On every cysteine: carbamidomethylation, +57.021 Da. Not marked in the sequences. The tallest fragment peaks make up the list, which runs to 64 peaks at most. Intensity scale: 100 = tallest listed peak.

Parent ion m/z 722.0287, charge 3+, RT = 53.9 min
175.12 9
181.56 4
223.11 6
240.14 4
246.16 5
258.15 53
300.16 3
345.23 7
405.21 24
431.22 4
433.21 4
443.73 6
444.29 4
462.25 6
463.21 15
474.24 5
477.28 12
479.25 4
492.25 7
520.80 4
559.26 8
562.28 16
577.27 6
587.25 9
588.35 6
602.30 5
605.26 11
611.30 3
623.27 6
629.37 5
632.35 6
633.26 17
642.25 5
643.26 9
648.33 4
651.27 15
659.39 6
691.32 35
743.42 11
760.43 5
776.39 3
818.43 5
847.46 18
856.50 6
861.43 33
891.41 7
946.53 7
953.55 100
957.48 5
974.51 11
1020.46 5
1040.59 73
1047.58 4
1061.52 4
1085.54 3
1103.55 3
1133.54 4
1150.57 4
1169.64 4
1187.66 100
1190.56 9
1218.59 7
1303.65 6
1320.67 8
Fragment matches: y1 +R = 175.12 | y3 +CQ = 463.21 | y4 +V = 562.28 | y5 +E = 691.32 | y6 +K[Acetyl] = 861.43 | y6^2 = 431.22 | y7 +L = 974.51 | y8 +E = 1103.55 | y9 +D = 1218.59 | b5 = 462.25 | b6 +K[Acetyl] = 632.35 | b7 +W = 818.43 | b9 +QD = 1061.52 | b10 +E = 1190.56 | b11 +L = 1303.65 | y7-17 = 957.48 | y7-17^2 = 479.25 | y8-18 = 1085.54 | internal K[Acetyl]EVC = 559.26 | internal PHGK[Acetyl]W = 648.33 | internal PHGK[Acetyl]WQ = 776.39
Candidate: AVPHGK[Acetyl]WQDELK[Acetyl]EVCQR
Certainty: 90%
Formula: C94H146N28O29S | Share of listed intensity explained: 24% | Backbone bonds with an ion: 11 of 16 | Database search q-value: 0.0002 | Species: Saccharomyces cerevisiae | Measured neutral mass: 2163.064 Da | Residues whose order the peaks leave open: A1-G5, C15-Q16

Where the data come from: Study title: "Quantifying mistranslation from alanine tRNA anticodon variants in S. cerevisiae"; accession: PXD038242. Taxon: Saccharomyces cerevisiae. Experimental condition: material: cells; medium: medium lacking leucine and uracil. Proteolysis was carried out with trypsin. MS/MS on Orbitrap Eclipse, fragmentation by HCD.